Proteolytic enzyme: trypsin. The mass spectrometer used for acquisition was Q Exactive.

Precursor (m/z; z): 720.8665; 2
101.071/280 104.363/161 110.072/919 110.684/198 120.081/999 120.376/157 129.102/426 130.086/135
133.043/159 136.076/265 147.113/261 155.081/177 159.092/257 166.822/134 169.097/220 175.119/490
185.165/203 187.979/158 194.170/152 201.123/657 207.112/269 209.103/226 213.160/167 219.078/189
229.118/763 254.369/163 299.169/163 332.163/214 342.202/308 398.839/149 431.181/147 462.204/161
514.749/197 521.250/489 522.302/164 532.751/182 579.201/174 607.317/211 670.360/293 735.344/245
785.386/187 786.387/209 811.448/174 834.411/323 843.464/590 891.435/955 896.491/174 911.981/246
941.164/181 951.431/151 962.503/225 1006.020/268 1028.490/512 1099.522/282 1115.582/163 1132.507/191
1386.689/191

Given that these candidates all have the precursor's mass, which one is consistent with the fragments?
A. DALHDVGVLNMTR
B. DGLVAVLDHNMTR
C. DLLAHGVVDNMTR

Answer C: DLLAHGVVDNMTR.

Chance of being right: 99%
Fragment assignments:
mz,ion
110.072,Imm-H
175.119,y1
201.123,a2
229.118,b2
342.202,b3
514.749,y9++
521.250,y4
607.317,b6
735.344,y6
834.411,y7
891.435,y8
1028.490,y9
1099.522,y10